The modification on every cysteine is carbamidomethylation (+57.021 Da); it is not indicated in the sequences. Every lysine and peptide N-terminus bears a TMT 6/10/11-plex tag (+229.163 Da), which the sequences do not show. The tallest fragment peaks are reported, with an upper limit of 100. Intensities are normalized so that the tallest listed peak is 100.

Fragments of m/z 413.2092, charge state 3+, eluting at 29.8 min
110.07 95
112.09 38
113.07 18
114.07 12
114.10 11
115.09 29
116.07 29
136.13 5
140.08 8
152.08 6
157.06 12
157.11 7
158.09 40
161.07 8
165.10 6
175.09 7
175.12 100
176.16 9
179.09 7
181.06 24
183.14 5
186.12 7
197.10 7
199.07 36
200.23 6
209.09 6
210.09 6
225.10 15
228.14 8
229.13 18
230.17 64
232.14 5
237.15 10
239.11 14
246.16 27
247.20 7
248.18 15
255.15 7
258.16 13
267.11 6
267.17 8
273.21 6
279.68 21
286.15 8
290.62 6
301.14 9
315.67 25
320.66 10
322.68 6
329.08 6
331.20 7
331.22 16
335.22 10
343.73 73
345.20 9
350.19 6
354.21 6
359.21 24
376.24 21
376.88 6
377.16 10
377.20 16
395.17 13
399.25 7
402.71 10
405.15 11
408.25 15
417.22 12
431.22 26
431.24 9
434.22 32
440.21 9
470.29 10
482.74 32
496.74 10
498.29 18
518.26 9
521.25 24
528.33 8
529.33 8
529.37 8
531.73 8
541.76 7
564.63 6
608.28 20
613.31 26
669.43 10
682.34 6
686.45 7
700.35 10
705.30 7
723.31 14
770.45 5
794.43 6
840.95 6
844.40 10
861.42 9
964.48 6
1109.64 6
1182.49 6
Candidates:
1. ERN(+0.98)SSGMAR: 99%
PTMs: deamidation on N3
Calculated monoisotopic mass: 1236.6084 Da
Precursor mass error: -2.1 ppm
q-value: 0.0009
Protein match: Protein DEK (DEK, P35659)
Location: 207-215
Taxon: Homo sapiens
Fragment ions: 112.09 [imm R-NH3] | 157.11 [y_1-H2O] | 158.09 [y_1-NH3] | 175.12 [y_1] | 228.14 [y_2-H2O] | 229.13 [y_2-NH3] | 230.17 [cleaved tag] | 246.16 [y_2] | 258.16 [b_2++] | 315.67 [b_3++] | 331.22 [a_1] | 350.19 [b_4-H2O++] | 359.21 [b_1] | 377.20 [y_3] | 402.71 [b_5++] | 431.22 [b_6++] | 434.22 [y_4] | 440.21 [y_8++] | 496.74 [b_7++] | 498.29 [b_2-NH3] | 521.25 [y_5] | 608.28 [y_6] | 613.31 [b_3-NH3] | 700.35 [b_4-NH3] | 705.30 [y_7-H2O] | 723.31 [y_7] | 844.40 [b_6-NH3] | 861.42 [b_6]

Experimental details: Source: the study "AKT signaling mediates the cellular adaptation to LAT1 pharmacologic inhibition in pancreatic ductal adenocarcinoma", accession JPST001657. Species of origin: Homo sapiens. The digesting enzyme was trypsin. Mass spectrometer used: Q Exactive.